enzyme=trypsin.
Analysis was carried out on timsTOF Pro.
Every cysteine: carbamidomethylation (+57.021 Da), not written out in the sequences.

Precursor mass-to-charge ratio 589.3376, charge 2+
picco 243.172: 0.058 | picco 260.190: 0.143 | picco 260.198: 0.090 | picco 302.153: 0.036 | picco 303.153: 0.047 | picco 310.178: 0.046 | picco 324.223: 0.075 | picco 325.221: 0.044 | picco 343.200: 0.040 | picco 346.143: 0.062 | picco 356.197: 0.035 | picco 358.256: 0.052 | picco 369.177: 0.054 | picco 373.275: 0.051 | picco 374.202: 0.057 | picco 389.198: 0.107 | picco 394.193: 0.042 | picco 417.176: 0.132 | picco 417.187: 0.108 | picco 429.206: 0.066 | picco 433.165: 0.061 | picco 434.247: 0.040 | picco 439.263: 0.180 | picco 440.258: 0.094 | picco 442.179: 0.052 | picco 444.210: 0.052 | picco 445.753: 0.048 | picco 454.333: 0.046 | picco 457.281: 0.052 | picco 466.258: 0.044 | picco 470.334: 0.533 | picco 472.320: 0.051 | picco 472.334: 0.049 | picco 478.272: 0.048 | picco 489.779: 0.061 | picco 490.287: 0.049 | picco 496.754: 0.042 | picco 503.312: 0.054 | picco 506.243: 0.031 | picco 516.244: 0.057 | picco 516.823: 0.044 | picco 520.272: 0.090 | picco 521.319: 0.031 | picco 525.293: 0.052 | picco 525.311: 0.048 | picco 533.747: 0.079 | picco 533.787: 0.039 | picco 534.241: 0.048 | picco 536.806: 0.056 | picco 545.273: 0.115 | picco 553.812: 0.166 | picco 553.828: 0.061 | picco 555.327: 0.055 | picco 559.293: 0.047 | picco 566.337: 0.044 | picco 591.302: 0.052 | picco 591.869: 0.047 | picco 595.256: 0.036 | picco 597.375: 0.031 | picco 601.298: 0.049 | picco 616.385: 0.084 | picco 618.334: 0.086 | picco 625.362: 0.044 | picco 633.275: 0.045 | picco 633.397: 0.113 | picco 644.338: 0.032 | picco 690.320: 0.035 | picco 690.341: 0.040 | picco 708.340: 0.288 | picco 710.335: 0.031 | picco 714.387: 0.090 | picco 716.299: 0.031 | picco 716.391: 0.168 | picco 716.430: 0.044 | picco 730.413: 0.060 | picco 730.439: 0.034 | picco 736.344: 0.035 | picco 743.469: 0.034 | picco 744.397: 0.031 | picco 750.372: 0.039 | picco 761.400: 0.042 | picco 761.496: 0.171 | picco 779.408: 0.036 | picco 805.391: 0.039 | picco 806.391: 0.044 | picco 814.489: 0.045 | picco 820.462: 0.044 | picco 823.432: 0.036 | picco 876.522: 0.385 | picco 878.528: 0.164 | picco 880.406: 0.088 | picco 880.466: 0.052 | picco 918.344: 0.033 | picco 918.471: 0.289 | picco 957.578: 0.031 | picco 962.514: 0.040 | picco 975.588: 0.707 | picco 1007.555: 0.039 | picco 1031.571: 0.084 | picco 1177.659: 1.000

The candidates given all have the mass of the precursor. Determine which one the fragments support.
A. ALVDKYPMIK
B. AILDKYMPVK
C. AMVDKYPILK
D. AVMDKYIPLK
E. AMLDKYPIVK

C.

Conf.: 99%
Fragment matches: {"260.198": "y2+", "373.275": "y3+", "470.334": "y4+", "633.397": "y5+", "761.496": "y6+", "876.522": "y7+", "975.588": "y8+", "553.812": "y9++", "302.153": "b3+", "417.176": "b4+", "545.273": "b5+", "708.340": "b6+", "805.391": "b7+", "918.471": "b8+", "1031.571": "b9+", "243.172": "y2-NH3+", "957.578": "y8-H2O+", "690.320": "b6-H2O+", "394.193": "b7-H2O++", "1177.659": "precursor+", "343.200": "internal-VDK", "346.143": "internal-MVD"}